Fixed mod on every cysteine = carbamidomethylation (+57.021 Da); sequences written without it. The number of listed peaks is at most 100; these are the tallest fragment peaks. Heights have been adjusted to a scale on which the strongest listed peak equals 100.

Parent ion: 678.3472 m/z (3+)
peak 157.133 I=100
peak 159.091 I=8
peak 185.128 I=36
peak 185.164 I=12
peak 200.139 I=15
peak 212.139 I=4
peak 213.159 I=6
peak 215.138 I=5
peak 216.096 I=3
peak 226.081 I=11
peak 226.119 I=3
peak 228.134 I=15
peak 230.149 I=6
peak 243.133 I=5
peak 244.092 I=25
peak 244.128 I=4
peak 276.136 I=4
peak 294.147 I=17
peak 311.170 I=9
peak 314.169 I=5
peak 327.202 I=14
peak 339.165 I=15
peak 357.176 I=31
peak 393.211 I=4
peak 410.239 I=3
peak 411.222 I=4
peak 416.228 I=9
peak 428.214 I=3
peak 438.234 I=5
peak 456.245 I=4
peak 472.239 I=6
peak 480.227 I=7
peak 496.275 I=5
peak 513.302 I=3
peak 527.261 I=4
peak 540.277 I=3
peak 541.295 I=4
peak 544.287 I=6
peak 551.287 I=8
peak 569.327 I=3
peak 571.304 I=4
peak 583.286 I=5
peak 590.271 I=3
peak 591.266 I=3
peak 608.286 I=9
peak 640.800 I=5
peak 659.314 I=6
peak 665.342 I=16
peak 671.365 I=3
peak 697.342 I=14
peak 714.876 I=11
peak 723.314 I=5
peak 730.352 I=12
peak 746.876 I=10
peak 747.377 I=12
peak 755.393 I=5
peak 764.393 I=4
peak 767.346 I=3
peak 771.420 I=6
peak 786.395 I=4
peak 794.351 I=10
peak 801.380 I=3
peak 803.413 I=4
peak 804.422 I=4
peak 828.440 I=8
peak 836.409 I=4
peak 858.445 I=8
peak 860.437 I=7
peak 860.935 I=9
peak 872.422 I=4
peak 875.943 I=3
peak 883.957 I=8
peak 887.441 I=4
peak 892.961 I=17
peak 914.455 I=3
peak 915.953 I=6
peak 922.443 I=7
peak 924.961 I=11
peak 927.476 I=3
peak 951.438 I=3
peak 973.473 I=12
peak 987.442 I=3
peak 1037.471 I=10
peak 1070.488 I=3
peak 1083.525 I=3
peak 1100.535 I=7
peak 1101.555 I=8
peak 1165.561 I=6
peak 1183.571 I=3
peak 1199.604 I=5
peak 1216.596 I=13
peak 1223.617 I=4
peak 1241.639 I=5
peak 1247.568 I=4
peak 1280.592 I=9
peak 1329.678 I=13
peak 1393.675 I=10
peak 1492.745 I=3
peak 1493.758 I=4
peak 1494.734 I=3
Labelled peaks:
y2 +M[Oxidation]K 294.147
y3 +W 480.227
y4 +Q 608.286
y5 +D 723.314
y6 +A 794.351
y7 +K 922.443
y8 +D 1037.471
y9 +K 1165.561
y9++ 583.286
y10 +D 1280.592
y10++ 640.800
y11 +L 1393.675
y11++ 697.342
y12 +V 1492.745
y12++ 746.876
y13++ +L 803.413
y14++ +N 860.437
y15++ +E 924.961
b2 +AL 185.128
b3 +E 314.169
b4 +N 428.214
b5 +L 541.295
y2-CH4SO 230.149
y2-H2O 276.136
y3-CH4SO 416.228
y4-CH4SO 544.287
y4-H2O 590.271
y5-CH4SO 659.314
y6-CH4SO 730.352
y7-CH4SO 858.445
y8-CH4SO 973.473
y9-CH4SO++ 551.287
y10-CH4SO 1216.596
y11-CH4SO 1329.678
y11-CH4SO++ 665.342
y12-CH4SO++ 714.876
y13-CH4SO++ 771.420
y14-CH4SO++ 828.440
y15-CH4SO++ 892.961
y15-H2O++ 915.953
a2 157.133
a5 513.302
internal-NLV 327.202
internal-LEN-H2O 339.165
internal-LEN 357.176
internal-ENLV 456.245
internal-LDKD 472.239
imm. W 159.091
y12++ iso1 747.377
y14++ iso1 860.935
y12 iso1 1493.758
Assignment: ALENLVLDKDKADQWM[Oxidation]K
Assignment confidence: near certain, 99%
Mass error: -5.0 ppm | Cleavages seen: 14 of 16 | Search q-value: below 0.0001 | From protein: Phenazine biosynthesis protein PhzF family (Fjoh_2247, A5FHN5) | Taxon: Flavobacterium johnsoniae | Residues whose order the peaks leave open: A1-L2, M16-K17

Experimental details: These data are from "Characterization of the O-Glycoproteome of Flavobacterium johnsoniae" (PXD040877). In terms of species, the sample is from Flavobacterium johnsoniae UW101. Experimental condition: strain: UW101; material: soluble fraction; extract: SDS-PAGE gel bands, trypsin digest. Cleavage enzyme: trypsin. Acquired on Orbitrap Fusion Lumos.